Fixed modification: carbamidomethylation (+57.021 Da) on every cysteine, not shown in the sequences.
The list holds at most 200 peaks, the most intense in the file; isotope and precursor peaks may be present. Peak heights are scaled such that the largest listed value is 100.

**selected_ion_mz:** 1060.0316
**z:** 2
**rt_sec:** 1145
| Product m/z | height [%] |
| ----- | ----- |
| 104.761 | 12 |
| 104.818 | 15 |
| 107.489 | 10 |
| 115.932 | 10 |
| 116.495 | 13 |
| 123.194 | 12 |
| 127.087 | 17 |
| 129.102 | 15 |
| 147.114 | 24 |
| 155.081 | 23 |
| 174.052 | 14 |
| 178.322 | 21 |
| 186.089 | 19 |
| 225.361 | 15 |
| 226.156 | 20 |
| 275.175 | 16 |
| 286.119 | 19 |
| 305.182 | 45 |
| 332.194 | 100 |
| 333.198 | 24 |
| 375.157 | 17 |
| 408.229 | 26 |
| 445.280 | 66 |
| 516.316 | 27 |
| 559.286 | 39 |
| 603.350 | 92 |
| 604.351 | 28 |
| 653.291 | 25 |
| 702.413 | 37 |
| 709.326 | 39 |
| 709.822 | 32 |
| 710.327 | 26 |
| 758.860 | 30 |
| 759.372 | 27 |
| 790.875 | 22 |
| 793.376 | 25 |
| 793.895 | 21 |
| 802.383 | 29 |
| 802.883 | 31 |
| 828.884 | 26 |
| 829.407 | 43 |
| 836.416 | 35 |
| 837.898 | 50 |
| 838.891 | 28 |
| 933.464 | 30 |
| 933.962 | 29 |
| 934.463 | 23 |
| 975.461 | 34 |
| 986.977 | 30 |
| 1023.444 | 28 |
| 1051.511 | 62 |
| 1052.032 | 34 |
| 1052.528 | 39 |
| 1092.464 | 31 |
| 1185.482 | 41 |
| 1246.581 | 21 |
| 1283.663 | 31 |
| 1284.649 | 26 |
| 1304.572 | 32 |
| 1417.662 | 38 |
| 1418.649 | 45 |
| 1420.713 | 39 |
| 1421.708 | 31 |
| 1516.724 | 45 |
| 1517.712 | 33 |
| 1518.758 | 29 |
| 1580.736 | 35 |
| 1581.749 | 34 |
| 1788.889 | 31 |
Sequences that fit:
- GPVTALCHCNGHLVSAIGQK [99%]
PTMs: only the fixed ones
Calculated monoisotopic mass: 2118.0463 Da
Share of listed intensity explained: 66%
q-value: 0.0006
Residues whose order the peaks leave open: G1-P2, T4-L6, C9-H12
Peaks accounted for: 147.114 y1, 275.175 y2, 332.194 y3, 445.280 y4, 516.316 y5, 603.350 y6, 702.413 y7, 1283.663 y12, 1420.713 y13, 1580.736 y14, 790.875 y14++, 933.464 y17++, 155.081 b2, 836.416 b8, 1304.572 b12, 1417.662 b13, 709.326 b13++, 1516.724 b14, 758.860 b14++, 802.383 b15++, 837.898 b16++, 986.977 b19++, 129.102 y1-H2O, 838.891 y15-NH3++, 408.229 b5-H2O, 1092.464 b10-H2O, 793.376 b15-H2O++, 828.884 b16-H2O++, 127.087 a2, 226.156 a3, 1051.511 parent-NH3++, 186.089 int. GQ, 333.198 y3 iso1, 604.351 y6 iso1, 709.822 b13++ iso1, 710.327 b13++ iso2, 802.883 b15++ iso1, 933.962 y17++ iso1, 934.463 y17++ iso2, 1421.708 y13 iso1, 1581.749 y14 iso1

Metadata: Source species: Homo sapiens. The sample: strain: HepG2; material: cell lysate; extract: biotinylated RNA probe streptavidin pull-down; fraction: gel band 02. The protein sample was treated with trypsin for digestion. The measurements were made on Orbitrap Fusion Lumos.